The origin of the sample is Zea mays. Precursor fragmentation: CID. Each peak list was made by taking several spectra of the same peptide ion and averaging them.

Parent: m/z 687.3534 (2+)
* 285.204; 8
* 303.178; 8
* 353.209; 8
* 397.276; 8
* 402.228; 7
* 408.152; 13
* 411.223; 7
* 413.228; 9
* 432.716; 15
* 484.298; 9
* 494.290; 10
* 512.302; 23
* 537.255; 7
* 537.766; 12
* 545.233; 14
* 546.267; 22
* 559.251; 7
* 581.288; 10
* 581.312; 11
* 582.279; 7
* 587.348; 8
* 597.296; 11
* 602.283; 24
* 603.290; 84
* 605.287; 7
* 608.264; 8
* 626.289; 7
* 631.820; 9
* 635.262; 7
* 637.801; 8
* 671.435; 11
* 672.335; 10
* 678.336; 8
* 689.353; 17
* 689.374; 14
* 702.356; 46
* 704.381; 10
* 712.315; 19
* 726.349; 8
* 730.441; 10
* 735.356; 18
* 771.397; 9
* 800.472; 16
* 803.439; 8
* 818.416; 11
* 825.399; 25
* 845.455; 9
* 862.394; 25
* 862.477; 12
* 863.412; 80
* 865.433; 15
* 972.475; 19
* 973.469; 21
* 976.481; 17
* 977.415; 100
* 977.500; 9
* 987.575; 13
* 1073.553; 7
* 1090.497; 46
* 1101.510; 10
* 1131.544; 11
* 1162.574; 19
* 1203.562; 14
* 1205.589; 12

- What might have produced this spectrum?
  VAILDC(+57.02)VGGWGAR
ID confidence: almost certain, 99%

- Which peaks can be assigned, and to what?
  303.18 is y3, 397.28 is b4, 413.23 is internal-AILD, 494.29 is b5-H2O, 512.30 is b5, 537.26 is y10-NH3^2+, 546.27 is y5, 602.28 is y11^2+, 603.29 is y6, 637.80 is y12^2+, 672.34 is b6, 678.34 is p-H2O^2+, 702.36 is y7, 771.40 is b7, 862.39 is y8, 977.42 is y9, 1090.50 is y10, 1203.56 is y11

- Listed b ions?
  b4, b5, b6 and b7.

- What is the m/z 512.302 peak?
  m/z: 512.302 | Ion: b5 | Description: the first 5 residues (VAILD), charge 1+

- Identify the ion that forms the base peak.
  The m/z 977.415 peak is y9, meaning the last 9 residues (DCVGGWGAR), charge 1+.